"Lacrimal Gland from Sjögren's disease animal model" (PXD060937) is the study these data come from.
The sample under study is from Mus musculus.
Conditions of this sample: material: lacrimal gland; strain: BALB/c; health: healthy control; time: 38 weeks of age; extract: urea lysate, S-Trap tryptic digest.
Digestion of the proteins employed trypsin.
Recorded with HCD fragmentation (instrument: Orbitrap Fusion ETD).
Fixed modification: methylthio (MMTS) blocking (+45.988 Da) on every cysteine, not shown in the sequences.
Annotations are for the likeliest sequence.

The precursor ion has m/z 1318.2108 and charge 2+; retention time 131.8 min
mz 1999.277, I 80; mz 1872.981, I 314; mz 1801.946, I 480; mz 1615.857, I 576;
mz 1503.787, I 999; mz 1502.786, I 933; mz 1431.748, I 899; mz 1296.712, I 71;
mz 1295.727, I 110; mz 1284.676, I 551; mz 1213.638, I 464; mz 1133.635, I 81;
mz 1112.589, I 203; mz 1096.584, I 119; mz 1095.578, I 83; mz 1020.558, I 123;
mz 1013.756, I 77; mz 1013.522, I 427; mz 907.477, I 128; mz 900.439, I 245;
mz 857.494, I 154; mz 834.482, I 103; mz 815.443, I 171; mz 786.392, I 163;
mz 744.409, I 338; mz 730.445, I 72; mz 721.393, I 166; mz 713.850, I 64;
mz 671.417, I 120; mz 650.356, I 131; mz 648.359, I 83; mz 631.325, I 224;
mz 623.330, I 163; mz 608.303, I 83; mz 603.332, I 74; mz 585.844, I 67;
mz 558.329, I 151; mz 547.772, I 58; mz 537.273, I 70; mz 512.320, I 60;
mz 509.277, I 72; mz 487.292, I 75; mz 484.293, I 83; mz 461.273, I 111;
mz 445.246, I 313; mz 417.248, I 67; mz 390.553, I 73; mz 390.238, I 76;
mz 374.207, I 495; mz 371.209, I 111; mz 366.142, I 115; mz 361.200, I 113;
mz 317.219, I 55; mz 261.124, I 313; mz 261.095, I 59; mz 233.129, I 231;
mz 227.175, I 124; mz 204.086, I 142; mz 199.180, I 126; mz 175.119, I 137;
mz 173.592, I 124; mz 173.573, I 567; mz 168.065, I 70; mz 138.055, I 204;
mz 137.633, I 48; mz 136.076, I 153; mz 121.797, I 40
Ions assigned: 136.076 [Imm-Y], 175.119 [y1], 199.180 [a2], 227.175 [b2], 233.129 [internal YP-CO], 261.124 [internal YP], 361.200 [y2], 371.209 [internal LAW], 374.207 [internal LYP], 390.238 [b3], 445.246 [internal PYLA], 484.293 [internal LAWL], 487.292 [b4], 537.273 [internal LYPY], 623.330 [y4], 631.325 [internal PYLAW], 650.356 [b5], 744.409 [internal PYLAWL], 786.392 [y5], 834.482 [b7], 900.439 [y6], 1013.522 [y7], 1020.558 [b8], 1112.589 [y8], 1133.635 [b9], 1213.638 [y9], 1284.676 [y10], 1431.748 [y11], 1502.786 [y12], 1503.787 [y12 M+1], 1615.857 [y13], 1801.946 [y14], 1872.981 [y15]
Proposed peptides:
1. LLYPYLAWLAFATVLNYYVWR (0.99)
Mods: none
Share of listed intensity explained: 72%
Cleavages seen: 18 of 20
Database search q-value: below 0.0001
Source protein: Translocator protein (Tspo, P50637)
Protein positions: 136-156
Observed mass: 2634.407 Da